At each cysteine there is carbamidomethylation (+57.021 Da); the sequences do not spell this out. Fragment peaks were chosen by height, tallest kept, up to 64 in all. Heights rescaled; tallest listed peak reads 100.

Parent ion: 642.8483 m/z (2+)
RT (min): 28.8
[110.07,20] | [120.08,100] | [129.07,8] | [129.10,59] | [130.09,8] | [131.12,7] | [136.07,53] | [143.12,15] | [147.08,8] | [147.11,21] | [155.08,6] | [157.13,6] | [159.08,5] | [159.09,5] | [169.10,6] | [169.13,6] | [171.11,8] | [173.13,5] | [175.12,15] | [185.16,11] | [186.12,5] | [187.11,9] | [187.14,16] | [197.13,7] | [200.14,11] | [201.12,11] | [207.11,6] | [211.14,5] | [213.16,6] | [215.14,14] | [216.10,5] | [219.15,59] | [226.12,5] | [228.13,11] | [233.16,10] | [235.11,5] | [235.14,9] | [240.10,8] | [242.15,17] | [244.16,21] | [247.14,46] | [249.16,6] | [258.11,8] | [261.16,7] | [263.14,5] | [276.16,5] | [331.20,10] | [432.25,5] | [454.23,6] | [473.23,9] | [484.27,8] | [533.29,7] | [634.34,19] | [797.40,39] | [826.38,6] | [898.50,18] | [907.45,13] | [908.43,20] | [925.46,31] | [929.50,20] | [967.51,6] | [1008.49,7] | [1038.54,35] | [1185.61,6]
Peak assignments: {"147.11": "y1 +K", "244.16": "y2 +P", "331.20": "y3 +S", "432.25": "y4 +T", "533.29": "y5 +T", "634.34": "y6 +T", "797.40": "y7 +Y", "925.46": "y8 +Q", "1038.54": "y9 +L", "1185.61": "y10 +F", "247.14": "b2 +VF", "129.10": "y1-H2O", "130.09": "y1-NH3", "907.45": "y8-H2O", "908.43": "y8-NH3", "454.23": "y8-H2O²⁺", "219.15": "a2", "233.16": "internal FL-CO", "242.15": "internal LQ", "261.16": "internal FL", "120.08": "Imm-F", "136.07": "Imm-Y"}
Putative peptide: VFLQYTTTSPK
Posterior probability: 0.99
Close rivals: none close
PTMs: none; Formula: C60H93N13O18; Theoretical neutral mass: 1283.6762 Da; Matched intensity: 62%; Cleavages seen: 10 of 10; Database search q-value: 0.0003; Stretches of unproven order: none

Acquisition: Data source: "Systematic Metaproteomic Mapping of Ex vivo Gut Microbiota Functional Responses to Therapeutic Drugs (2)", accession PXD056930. The sample: organism: human gut metagenome; material: feces (ex vivo cultured gut microbiota). Protease: trypsin. Instrument: Orbitrap Exploris 480 (fragmentation by HCD).